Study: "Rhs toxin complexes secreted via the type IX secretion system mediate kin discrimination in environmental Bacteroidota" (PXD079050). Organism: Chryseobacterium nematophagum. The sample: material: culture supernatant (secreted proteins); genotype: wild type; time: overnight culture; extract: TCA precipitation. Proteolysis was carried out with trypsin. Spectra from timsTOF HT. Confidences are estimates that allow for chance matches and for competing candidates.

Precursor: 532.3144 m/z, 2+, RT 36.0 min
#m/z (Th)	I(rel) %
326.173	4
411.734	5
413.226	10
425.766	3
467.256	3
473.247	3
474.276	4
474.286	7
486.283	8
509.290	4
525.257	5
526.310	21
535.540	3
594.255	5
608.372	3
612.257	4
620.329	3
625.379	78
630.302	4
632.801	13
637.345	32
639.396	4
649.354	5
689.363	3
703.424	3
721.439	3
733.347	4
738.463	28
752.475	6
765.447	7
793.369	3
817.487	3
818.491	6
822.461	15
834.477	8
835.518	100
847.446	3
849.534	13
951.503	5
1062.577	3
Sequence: DLPIVIHTR (99%)
Modifications: none | Calculated mass: 1062.6186 Da | Mass error: -4.1 ppm | Intensity explained: 56% | Cleavages seen: 5 of 8 | Observed mass: 1062.614 Da | Order taken from the database: D1-L2, H7-R9
Explained peaks: {"y7": 835.52, "y5": 625.38, "y6": 738.46, "y4": 526.31, "y3": 413.23, "y7-NH3": 818.49, "b3": 326.17, "y6-NH3": 721.44}
Another precursor seems to contribute: IYDESGKLVLSAPLNIHKK, 4+, precursor 532.06. Ions: y5 639.40, y6 752.48, b7 793.37, y7 849.53